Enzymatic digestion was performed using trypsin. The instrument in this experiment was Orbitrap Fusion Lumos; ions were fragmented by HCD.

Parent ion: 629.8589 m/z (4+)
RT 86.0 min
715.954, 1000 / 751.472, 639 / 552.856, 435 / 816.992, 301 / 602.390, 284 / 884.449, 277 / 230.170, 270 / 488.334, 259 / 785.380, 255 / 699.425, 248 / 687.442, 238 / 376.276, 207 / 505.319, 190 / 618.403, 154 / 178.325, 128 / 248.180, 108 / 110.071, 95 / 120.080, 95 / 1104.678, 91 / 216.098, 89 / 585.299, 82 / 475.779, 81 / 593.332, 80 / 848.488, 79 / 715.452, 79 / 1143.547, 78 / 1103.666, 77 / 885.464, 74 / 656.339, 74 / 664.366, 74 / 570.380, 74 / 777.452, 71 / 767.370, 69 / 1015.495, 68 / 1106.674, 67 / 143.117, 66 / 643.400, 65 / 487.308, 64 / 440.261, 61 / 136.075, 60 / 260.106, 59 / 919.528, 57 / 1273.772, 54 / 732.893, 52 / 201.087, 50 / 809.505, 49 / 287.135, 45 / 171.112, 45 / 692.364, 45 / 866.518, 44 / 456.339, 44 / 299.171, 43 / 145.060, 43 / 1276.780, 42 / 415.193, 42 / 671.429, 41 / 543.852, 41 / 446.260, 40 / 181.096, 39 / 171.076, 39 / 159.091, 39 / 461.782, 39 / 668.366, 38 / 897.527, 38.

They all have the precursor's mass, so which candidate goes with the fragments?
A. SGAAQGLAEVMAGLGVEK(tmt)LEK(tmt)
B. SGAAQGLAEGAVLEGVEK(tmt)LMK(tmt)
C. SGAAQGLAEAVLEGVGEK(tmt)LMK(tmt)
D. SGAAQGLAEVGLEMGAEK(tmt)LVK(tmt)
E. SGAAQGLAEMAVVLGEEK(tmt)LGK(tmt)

Candidate A, SGAAQGLAEVMAGLGVEK(tmt)LEK(tmt). The number of matched b and y ions is 21 for A, 9 for B, 9 for C, 11 for D and 10 for E.

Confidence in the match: firm, 99%
Explained peaks: {"143.117": "int. GL-CO", "145.060": "b2", "171.112": "int. GL", "201.087": "int. AE", "216.098": "b3", "230.170": "whole tag", "260.106": "int. MAG", "287.135": "b4", "299.171": "int. QGL", "376.276": "y1", "415.193": "b5", "487.308": "y2-H2O", "488.334": "y4++", "505.319": "y2", "543.852": "y5-H2O++", "552.856": "y5++", "585.299": "b7", "602.390": "y6++", "618.403": "y3", "643.400": "int. GVEK(tmt)", "656.339": "b8", "687.442": "y8++", "715.954": "y9++", "751.472": "y10++", "767.370": "b9-H2O", "785.380": "b9", "816.992": "y11++", "866.518": "y12++", "884.449": "b10", "1015.495": "b11", "1143.547": "b13"}